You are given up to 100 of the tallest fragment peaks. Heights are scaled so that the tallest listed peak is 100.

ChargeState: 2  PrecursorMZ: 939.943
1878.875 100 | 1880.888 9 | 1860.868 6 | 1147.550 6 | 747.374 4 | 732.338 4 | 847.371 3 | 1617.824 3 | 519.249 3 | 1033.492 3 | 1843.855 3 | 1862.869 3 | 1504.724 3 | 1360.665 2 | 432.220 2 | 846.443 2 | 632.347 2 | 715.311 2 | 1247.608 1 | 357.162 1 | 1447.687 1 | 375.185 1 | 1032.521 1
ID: C(pam)SIGSNVDWVDLSGPMK
Certainty: more likely than not, 70%
Neutral mass: 1877.871 Da
Peaks accounted for: 357.162: b3-H2O, 632.347: y6, 715.311: b7-NH3, 732.338: b7, 747.374: y7, 846.443: y8, 847.371: b8, 1032.521: y9, 1147.550: y10, 1360.665: y12, 1447.687: y13, 1504.724: y14, 1878.875: precursor

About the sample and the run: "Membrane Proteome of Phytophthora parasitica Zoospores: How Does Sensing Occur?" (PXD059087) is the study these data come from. Sample source (organism): Phytophthora nicotianae. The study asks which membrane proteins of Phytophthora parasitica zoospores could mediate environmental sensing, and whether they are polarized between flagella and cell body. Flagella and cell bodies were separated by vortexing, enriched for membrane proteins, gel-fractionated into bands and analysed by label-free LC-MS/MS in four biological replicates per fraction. The sample: material: zoospore flagella membrane fraction; time: zoospore stage; medium: V8 liquid medium, then 2% water agar for 7 days, zoospores released in water; extract: membrane-enriched (Mem-PER), SDS-PAGE gel band in-gel tryptic digest. The peptides come from proteins digested with trypsin. Run on timsTOF Pro.